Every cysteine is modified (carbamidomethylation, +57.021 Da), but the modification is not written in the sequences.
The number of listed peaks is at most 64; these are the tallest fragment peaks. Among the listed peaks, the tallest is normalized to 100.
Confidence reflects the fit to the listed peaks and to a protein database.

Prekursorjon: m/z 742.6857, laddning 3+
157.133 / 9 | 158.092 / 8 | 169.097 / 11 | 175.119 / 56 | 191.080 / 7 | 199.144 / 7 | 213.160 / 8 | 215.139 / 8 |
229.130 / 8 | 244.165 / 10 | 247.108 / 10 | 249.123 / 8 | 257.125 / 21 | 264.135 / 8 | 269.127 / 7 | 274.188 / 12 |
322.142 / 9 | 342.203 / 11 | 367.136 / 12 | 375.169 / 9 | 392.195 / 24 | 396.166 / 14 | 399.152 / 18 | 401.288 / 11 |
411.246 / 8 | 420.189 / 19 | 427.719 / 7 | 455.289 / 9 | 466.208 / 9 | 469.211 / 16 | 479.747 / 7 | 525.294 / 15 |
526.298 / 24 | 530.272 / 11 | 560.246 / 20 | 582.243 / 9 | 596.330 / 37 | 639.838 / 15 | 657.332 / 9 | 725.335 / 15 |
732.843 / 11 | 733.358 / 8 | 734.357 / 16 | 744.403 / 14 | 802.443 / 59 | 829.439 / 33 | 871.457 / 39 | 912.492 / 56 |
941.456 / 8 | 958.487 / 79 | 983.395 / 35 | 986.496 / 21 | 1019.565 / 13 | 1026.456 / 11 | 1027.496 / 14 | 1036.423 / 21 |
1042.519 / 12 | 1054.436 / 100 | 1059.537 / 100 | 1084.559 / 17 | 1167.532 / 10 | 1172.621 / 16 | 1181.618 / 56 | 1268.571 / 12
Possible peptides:
1. NSGHWTQDGAITSQFANHVR 99%
Modifications: none
Calculated mass: 2225.0362 Da
Error: -0.4 ppm
Matched intensity: 48%
Bonds covered: 12 of 19
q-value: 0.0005
Protein's organism: Streptomyces rimosus
Precursor neutral mass: 2225.035 Da
Peptide ends: one end was not made by the enzyme
Fragment annotation:
157.133 / 9 n/a | 158.092 / 8 y1-NH3 | 169.097 / 11 n/a | 175.119 / 56 y1 | 191.080 / 7 n/a | 199.144 / 7 n/a | 213.160 / 8 n/a | 215.139 / 8 int(IT) |
229.130 / 8 n/a | 244.165 / 10 n/a | 247.108 / 10 n/a | 249.123 / 8 n/a | 257.125 / 21 n/a | 264.135 / 8 n/a | 269.127 / 7 n/a | 274.188 / 12 y2 |
322.142 / 9 n/a | 342.203 / 11 n/a | 367.136 / 12 n/a | 375.169 / 9 n/a | 392.195 / 24 n/a | 396.166 / 14 b4 | 399.152 / 18 n/a | 401.288 / 11 n/a |
411.246 / 8 y3 | 420.189 / 19 n/a | 427.719 / 7 y7-NH3++ | 455.289 / 9 n/a | 466.208 / 9 n/a | 469.211 / 16 n/a | 479.747 / 7 y8++ | 525.294 / 15 y4 |
526.298 / 24 n/a | 530.272 / 11 y9++ | 560.246 / 20 n/a | 582.243 / 9 b5 | 596.330 / 37 y5 | 639.838 / 15 n/a | 657.332 / 9 n/a | 725.335 / 15 n/a |
732.843 / 11 n/a | 733.358 / 8 n/a | 734.357 / 16 n/a | 744.403 / 14 n/a | 802.443 / 59 n/a | 829.439 / 33 n/a | 871.457 / 39 y7 | 912.492 / 56 n/a |
941.456 / 8 y8-NH3 | 958.487 / 79 y8 | 983.395 / 35 b9 | 986.496 / 21 n/a | 1019.565 / 13 n/a | 1026.456 / 11 n/a | 1027.496 / 14 n/a | 1036.423 / 21 b10-H2O |
1042.519 / 12 y9-NH3 | 1054.436 / 100 b10 | 1059.537 / 100 y9 | 1084.559 / 17 n/a | 1167.532 / 10 b11 | 1172.621 / 16 y10 | 1181.618 / 56 n/a | 1268.571 / 12 b12

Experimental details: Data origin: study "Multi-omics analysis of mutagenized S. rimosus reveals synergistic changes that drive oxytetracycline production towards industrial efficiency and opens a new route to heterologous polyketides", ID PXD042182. The sample originates from Streptomyces rimosus subsp. rimosus. The sample was digested using trypsin. The instrument in this experiment was Q Exactive HF. The peak lists were processed by MaxQuant, which moves fragments of known charge to their 1+ m/z.